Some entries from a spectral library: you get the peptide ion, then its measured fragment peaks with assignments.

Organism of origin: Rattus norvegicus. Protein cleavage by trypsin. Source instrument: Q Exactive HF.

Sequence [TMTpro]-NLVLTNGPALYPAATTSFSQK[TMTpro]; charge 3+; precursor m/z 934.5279
    mz = 120.081, y = 36, assignment = immonium F
    mz = 136.076, y = 95, assignment = immonium Y
    mz = 138.055, y = 43
    mz = 141.102, y = 83, assignment = int PA-CO
    mz = 155.081, y = 43, assignment = int GP
    mz = 169.097, y = 154, assignment = int PA
    mz = 204.087, y = 35
    mz = 226.118, y = 80, assignment = int GPA
    mz = 230.170, y = 40
    mz = 240.134, y = 91, assignment = int PAA
    mz = 282.181, y = 41, assignment = int PAL
    mz = 305.214, y = 43, assignment = intact tag
    mz = 323.171, y = 54
    mz = 323.225, y = 41
    mz = 325.150, y = 59
    mz = 340.162, y = 30, assignment = int NGPA
    mz = 341.182, y = 42, assignment = int PAAT
    mz = 419.258, y = 37, assignment = b1
    mz = 424.183, y = 32
    mz = 451.320, y = 246, assignment = y1
    mz = 499.801, y = 32
    mz = 532.341, y = 128, assignment = b2
    mz = 537.266, y = 39
    mz = 548.327, y = 43
    mz = 579.379, y = 121, assignment = y2
    mz = 630.407, y = 29
    mz = 631.410, y = 446, assignment = b3
    mz = 666.411, y = 311, assignment = y3
    mz = 706.370, y = 29
    mz = 708.400, y = 36
    mz = 743.492, y = 37
    mz = 744.494, y = 625, assignment = b4
    mz = 813.479, y = 208, assignment = y4
    mz = 821.484, y = 52
    mz = 827.530, y = 115, assignment = b5-H2O
    mz = 845.541, y = 297, assignment = b5
    mz = 862.568, y = 33
    mz = 900.511, y = 233, assignment = y5
    mz = 941.572, y = 92, assignment = b6-H2O
    mz = 959.585, y = 245, assignment = b6
    mz = 998.596, y = 41, assignment = b7-H2O
    mz = 1001.559, y = 162, assignment = y6
    mz = 1016.606, y = 1000, assignment = b7
    mz = 1050.627, y = 35
    mz = 1068.637, y = 81
    mz = 1096.633, y = 56, assignment = b8-NH3
    mz = 1102.607, y = 180, assignment = y7
    mz = 1113.658, y = 95, assignment = b8
    mz = 1138.688, y = 39
    mz = 1156.703, y = 29, assignment = a9
    mz = 1166.682, y = 212, assignment = b9-H2O
    mz = 1173.643, y = 102, assignment = y8
    mz = 1184.696, y = 258, assignment = b9
    mz = 1244.682, y = 54, assignment = y9
    mz = 1269.785, y = 36, assignment = a10
    mz = 1279.765, y = 34, assignment = b10-H2O
    mz = 1280.757, y = 44, assignment = b10-NH3
    mz = 1297.782, y = 209, assignment = b10
    mz = 1305.712, y = 39
    mz = 1323.719, y = 101, assignment = y10-H2O
    mz = 1341.734, y = 769, assignment = y10
    mz = 1460.844, y = 134, assignment = b11
    mz = 1504.797, y = 138, assignment = y11
    mz = 1671.900, y = 33, assignment = y13-NH3
Match confidence: 0.99

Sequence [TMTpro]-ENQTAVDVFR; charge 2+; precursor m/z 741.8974
    mz = 110.071, y = 23
    mz = 115.087, y = 11
    mz = 120.081, y = 27, assignment = immonium F
    mz = 158.092, y = 19, assignment = y1-NH3
    mz = 175.119, y = 118, assignment = y1
    mz = 190.097, y = 11
    mz = 230.170, y = 51
    mz = 232.177, y = 10
    mz = 233.180, y = 22
    mz = 286.141, y = 11, assignment = int AVD
    mz = 305.161, y = 42, assignment = y2-NH3
    mz = 305.214, y = 34, assignment = intact tag
    mz = 322.187, y = 23, assignment = y2
    mz = 323.225, y = 22
    mz = 388.288, y = 14
    mz = 389.206, y = 14
    mz = 404.229, y = 10
    mz = 406.262, y = 14, assignment = a1
    mz = 421.255, y = 297, assignment = y3
    mz = 434.257, y = 51, assignment = b1
    mz = 442.273, y = 10
    mz = 451.320, y = 21
    mz = 519.256, y = 17, assignment = y4-NH3
    mz = 536.282, y = 29, assignment = y4
    mz = 548.300, y = 23, assignment = b2
    mz = 635.351, y = 12, assignment = y5
    mz = 648.363, y = 10, assignment = a3
    mz = 676.358, y = 39, assignment = b3
    mz = 706.388, y = 33, assignment = y6
    mz = 727.406, y = 10
    mz = 759.395, y = 39, assignment = b4-H2O
    mz = 777.406, y = 40, assignment = b4
    mz = 807.436, y = 36, assignment = y7
    mz = 830.432, y = 41, assignment = b5-H2O
    mz = 848.443, y = 66, assignment = b5
    mz = 935.494, y = 26, assignment = y8
    mz = 947.512, y = 32, assignment = b6
    mz = 1032.510, y = 21, assignment = y9-NH3
    mz = 1045.512, y = 13, assignment = b7-NH3
    mz = 1049.537, y = 116, assignment = y9
    mz = 1062.538, y = 149, assignment = b7
    mz = 1161.608, y = 27, assignment = b8
    mz = 1178.579, y = 28
    mz = 1235.599, y = 12
    mz = 1250.614, y = 32
    mz = 1253.623, y = 47
    mz = 1261.615, y = 13
    mz = 1277.622, y = 18
    mz = 1283.643, y = 31
    mz = 1291.618, y = 10
    mz = 1304.625, y = 94
    mz = 1309.641, y = 156
    mz = 1321.648, y = 591
    mz = 1326.665, y = 1000
    mz = 1353.657, y = 111
    mz = 1374.788, y = 15
    mz = 1438.760, y = 16
    mz = 1464.760, y = 67
    mz = 1482.786, y = 957, assignment = precursor
    mz = 2062.275, y = 18
    mz = 2066.289, y = 54
Match confidence: 0.99

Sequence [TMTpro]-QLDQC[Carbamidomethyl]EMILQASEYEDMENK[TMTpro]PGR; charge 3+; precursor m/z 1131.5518
    mz = 138.055, y = 81
    mz = 168.065, y = 30
    mz = 175.119, y = 37, assignment = y1
    mz = 199.071, y = 23
    mz = 204.087, y = 64
    mz = 230.170, y = 64
    mz = 233.180, y = 26
    mz = 242.150, y = 25, assignment = int LQ
    mz = 274.092, y = 40
    mz = 290.081, y = 44, assignment = int C[Carbamidomethyl]E
    mz = 305.214, y = 45, assignment = intact tag
    mz = 329.193, y = 165, assignment = y3
    mz = 388.287, y = 24
    mz = 433.273, y = 152, assignment = b1
    mz = 546.357, y = 96, assignment = b2
    mz = 661.384, y = 273, assignment = b3
    mz = 761.496, y = 58, assignment = y4
    mz = 789.442, y = 255, assignment = b4
    mz = 806.469, y = 36
    mz = 858.455, y = 27
    mz = 858.464, y = 73
    mz = 875.538, y = 121, assignment = y5
    mz = 921.472, y = 25, assignment = a5
    mz = 949.473, y = 161, assignment = b5
    mz = 975.486, y = 27
    mz = 980.499, y = 29
    mz = 987.506, y = 119
    mz = 1004.581, y = 64, assignment = y6
    mz = 1078.516, y = 459, assignment = b6
    mz = 1135.621, y = 340, assignment = y7
    mz = 1181.560, y = 35, assignment = a7
    mz = 1209.556, y = 470, assignment = b7
    mz = 1250.649, y = 134, assignment = y8
    mz = 1322.641, y = 310, assignment = b8
    mz = 1379.691, y = 125, assignment = y9
    mz = 1385.635, y = 32
    mz = 1435.724, y = 144, assignment = b9
    mz = 1542.753, y = 211, assignment = y10
    mz = 1563.784, y = 46, assignment = b10
    mz = 1602.725, y = 24
    mz = 1634.819, y = 58, assignment = b11
    mz = 1653.785, y = 28, assignment = y11-H2O
    mz = 1671.796, y = 96, assignment = y11
    mz = 1758.828, y = 254, assignment = y12
    mz = 1829.866, y = 242, assignment = y13
    mz = 1940.901, y = 100, assignment = y14-NH3
    mz = 1957.921, y = 136, assignment = y14
    mz = 2071.008, y = 172, assignment = y15
    mz = 2184.092, y = 63, assignment = y16
    mz = 2315.131, y = 35, assignment = y17
    mz = 2604.216, y = 24, assignment = y19
    mz = 2715.240, y = 38, assignment = y20-NH3
    mz = 2732.265, y = 39, assignment = y20
    mz = 2960.380, y = 32, assignment = y22
    mz = 3064.455, y = 29, assignment = b20
    mz = 3162.478, y = 31
    mz = 3201.474, y = 23
    mz = 3214.492, y = 73
    mz = 3218.497, y = 160
    mz = 3231.504, y = 302
    mz = 3236.519, y = 454
    mz = 3357.610, y = 26
    mz = 3374.620, y = 206
    mz = 3392.638, y = 1000, assignment = precursor
Match confidence: 0.99